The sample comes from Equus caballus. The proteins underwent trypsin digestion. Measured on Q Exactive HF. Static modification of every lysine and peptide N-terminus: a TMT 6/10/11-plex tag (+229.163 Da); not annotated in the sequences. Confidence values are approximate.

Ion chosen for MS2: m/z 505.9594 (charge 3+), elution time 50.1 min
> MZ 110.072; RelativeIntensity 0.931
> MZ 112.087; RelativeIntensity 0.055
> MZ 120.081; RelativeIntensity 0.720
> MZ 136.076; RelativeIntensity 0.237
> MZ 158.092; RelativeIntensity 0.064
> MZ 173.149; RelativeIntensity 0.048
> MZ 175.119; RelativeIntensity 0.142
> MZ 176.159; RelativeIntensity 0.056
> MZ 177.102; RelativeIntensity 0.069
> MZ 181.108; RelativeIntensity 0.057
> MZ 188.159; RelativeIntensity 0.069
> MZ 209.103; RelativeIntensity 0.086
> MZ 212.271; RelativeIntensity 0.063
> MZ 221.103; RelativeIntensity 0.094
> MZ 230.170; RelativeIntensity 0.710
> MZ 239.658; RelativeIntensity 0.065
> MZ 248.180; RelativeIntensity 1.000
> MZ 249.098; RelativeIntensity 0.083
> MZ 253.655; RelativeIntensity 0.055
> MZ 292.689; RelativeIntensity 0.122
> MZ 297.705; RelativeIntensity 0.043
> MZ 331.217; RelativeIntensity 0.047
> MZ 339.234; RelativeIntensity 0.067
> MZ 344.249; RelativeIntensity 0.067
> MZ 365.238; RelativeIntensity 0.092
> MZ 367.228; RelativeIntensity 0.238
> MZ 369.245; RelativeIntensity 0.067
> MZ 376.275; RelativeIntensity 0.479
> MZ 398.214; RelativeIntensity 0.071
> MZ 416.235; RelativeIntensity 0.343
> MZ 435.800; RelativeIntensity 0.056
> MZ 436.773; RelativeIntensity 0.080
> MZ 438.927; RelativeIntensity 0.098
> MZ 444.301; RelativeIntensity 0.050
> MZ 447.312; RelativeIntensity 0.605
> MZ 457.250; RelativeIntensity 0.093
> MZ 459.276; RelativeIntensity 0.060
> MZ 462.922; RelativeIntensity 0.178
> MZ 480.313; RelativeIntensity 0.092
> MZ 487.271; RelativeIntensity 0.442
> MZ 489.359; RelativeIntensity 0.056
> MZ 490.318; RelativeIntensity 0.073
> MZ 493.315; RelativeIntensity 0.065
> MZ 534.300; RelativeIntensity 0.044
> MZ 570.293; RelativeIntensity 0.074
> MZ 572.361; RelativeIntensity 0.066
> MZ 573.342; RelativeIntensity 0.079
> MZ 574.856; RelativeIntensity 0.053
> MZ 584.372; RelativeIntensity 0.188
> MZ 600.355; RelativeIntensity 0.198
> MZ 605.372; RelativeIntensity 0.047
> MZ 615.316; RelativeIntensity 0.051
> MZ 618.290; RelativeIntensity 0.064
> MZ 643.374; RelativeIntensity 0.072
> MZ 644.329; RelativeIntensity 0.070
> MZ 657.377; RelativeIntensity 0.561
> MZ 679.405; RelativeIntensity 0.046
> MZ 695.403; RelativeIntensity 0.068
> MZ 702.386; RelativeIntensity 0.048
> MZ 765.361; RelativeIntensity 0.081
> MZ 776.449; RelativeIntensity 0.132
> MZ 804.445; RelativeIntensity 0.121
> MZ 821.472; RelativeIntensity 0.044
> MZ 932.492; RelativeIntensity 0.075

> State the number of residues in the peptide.
Peptide length = 10 residues.

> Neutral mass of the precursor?
1514.856 Da; that is (m/z − 1.00728) times 3.

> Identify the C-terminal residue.
K, that is, lysine.

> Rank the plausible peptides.
ADAIGFQHAK
Confidence: 99%
Also possible: nothing close

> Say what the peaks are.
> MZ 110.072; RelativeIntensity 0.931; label immonium H
> MZ 112.087; RelativeIntensity 0.055; label unknown
> MZ 120.081; RelativeIntensity 0.720; label immonium F
> MZ 136.076; RelativeIntensity 0.237; label unknown
> MZ 158.092; RelativeIntensity 0.064; label unknown
> MZ 173.149; RelativeIntensity 0.048; label unknown
> MZ 175.119; RelativeIntensity 0.142; label unknown
> MZ 176.159; RelativeIntensity 0.056; label unknown
> MZ 177.102; RelativeIntensity 0.069; label unknown
> MZ 181.108; RelativeIntensity 0.057; label int. HA-CO
> MZ 188.159; RelativeIntensity 0.069; label unknown
> MZ 209.103; RelativeIntensity 0.086; label int. HA
> MZ 212.271; RelativeIntensity 0.063; label unknown
> MZ 221.103; RelativeIntensity 0.094; label unknown
> MZ 230.170; RelativeIntensity 0.710; label tag ion
> MZ 239.658; RelativeIntensity 0.065; label unknown
> MZ 248.180; RelativeIntensity 1.000; label unknown
> MZ 249.098; RelativeIntensity 0.083; label unknown
> MZ 253.655; RelativeIntensity 0.055; label unknown
> MZ 292.689; RelativeIntensity 0.122; label y3++
> MZ 297.705; RelativeIntensity 0.043; label unknown
> MZ 331.217; RelativeIntensity 0.047; label unknown
> MZ 339.234; RelativeIntensity 0.067; label unknown
> MZ 344.249; RelativeIntensity 0.067; label unknown
> MZ 365.238; RelativeIntensity 0.092; label unknown
> MZ 367.228; RelativeIntensity 0.238; label unknown
> MZ 369.245; RelativeIntensity 0.067; label unknown
> MZ 376.275; RelativeIntensity 0.479; label y1
> MZ 398.214; RelativeIntensity 0.071; label unknown
> MZ 416.235; RelativeIntensity 0.343; label b2
> MZ 435.800; RelativeIntensity 0.056; label unknown
> MZ 436.773; RelativeIntensity 0.080; label unknown
> MZ 438.927; RelativeIntensity 0.098; label unknown
> MZ 444.301; RelativeIntensity 0.050; label unknown
> MZ 447.312; RelativeIntensity 0.605; label y2
> MZ 457.250; RelativeIntensity 0.093; label unknown
> MZ 459.276; RelativeIntensity 0.060; label a3
> MZ 462.922; RelativeIntensity 0.178; label unknown
> MZ 480.313; RelativeIntensity 0.092; label unknown
> MZ 487.271; RelativeIntensity 0.442; label b3
> MZ 489.359; RelativeIntensity 0.056; label unknown
> MZ 490.318; RelativeIntensity 0.073; label unknown
> MZ 493.315; RelativeIntensity 0.065; label unknown
> MZ 534.300; RelativeIntensity 0.044; label unknown
> MZ 570.293; RelativeIntensity 0.074; label unknown
> MZ 572.361; RelativeIntensity 0.066; label a4
> MZ 573.342; RelativeIntensity 0.079; label unknown
> MZ 574.856; RelativeIntensity 0.053; label unknown
> MZ 584.372; RelativeIntensity 0.188; label y3
> MZ 600.355; RelativeIntensity 0.198; label b4
> MZ 605.372; RelativeIntensity 0.047; label unknown
> MZ 615.316; RelativeIntensity 0.051; label unknown
> MZ 618.290; RelativeIntensity 0.064; label unknown
> MZ 643.374; RelativeIntensity 0.072; label unknown
> MZ 644.329; RelativeIntensity 0.070; label unknown
> MZ 657.377; RelativeIntensity 0.561; label b5
> MZ 679.405; RelativeIntensity 0.046; label unknown
> MZ 695.403; RelativeIntensity 0.068; label y4-NH3
> MZ 702.386; RelativeIntensity 0.048; label unknown
> MZ 765.361; RelativeIntensity 0.081; label unknown
> MZ 776.449; RelativeIntensity 0.132; label a6
> MZ 804.445; RelativeIntensity 0.121; label b6
> MZ 821.472; RelativeIntensity 0.044; label unknown
> MZ 932.492; RelativeIntensity 0.075; label unknown